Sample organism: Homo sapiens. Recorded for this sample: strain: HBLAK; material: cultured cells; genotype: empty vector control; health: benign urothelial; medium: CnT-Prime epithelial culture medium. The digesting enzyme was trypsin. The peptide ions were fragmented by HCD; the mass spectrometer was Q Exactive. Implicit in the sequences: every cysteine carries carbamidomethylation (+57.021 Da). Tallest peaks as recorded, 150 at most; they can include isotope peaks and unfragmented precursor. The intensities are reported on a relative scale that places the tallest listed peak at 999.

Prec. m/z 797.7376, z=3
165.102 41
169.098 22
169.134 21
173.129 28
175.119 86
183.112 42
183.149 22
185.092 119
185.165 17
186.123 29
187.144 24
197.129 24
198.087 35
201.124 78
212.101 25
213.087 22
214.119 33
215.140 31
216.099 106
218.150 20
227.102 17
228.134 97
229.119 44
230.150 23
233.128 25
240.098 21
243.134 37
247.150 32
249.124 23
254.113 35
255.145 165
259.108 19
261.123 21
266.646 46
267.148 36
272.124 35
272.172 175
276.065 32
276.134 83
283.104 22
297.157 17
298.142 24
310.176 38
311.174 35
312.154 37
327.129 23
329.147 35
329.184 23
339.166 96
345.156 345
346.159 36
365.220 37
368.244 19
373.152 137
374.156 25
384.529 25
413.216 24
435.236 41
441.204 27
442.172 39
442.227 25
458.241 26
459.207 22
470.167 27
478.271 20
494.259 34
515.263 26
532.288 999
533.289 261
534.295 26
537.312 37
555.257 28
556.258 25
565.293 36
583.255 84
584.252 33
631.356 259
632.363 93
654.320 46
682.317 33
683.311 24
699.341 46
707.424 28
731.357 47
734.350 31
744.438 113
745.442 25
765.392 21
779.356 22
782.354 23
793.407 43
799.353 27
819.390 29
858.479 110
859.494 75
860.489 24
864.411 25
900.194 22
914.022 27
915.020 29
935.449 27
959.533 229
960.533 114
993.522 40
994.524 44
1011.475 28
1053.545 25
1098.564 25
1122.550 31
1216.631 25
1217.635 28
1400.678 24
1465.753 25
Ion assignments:
175.119	y1 +R
272.172	y2 +P
435.236	y3 +Y
532.288	y4 +P
266.646	y4^2
631.356	y5 +V
744.438	y6 +L
858.479	y7 +N
959.533	y8 +T
1122.550	y20^2
373.152	b4
699.341	b7 +LNV
255.145	y2-17
515.263	y4-17
1216.631	y10-18
1217.635	y10-17
583.255	b6-17
682.317	b7-17
1011.475	b10-17
345.156	a4
169.134	internal-VP-28
186.123	internal-NV-28
187.144	internal-LT-28
197.129	internal-VP
198.087	internal-TN-18
201.124	internal-DL-28
214.119	internal-NV
215.140	internal-LT
216.099	internal-TN
228.134	internal-LN
229.119	internal-DL
233.128	internal-PY-28
261.123	internal-PY
276.134	internal-FQ
311.174	internal-TNL-18
329.147	internal-NVD
329.184	internal-TNL
339.166	internal-D(-18.01)GAL
442.227	internal-LNVD
459.207	internal-DLTE
346.159	a4+i
374.156	b4+i
533.289	y4+i
534.295	y4+2i
632.363	y5+i
745.442	y6+i
960.533	y8+i
Peptide matches:
1) FD(-18.01)GALNVDLTEFQTNLVPYPR, probability 85%
Modifications: dehydration on D2
Molecular formula: C110H163N27O33
Monoisotopic mass: 2390.1907 Da
Error: +0.1 ppm
Backbone bonds with an ion: 11 of 20
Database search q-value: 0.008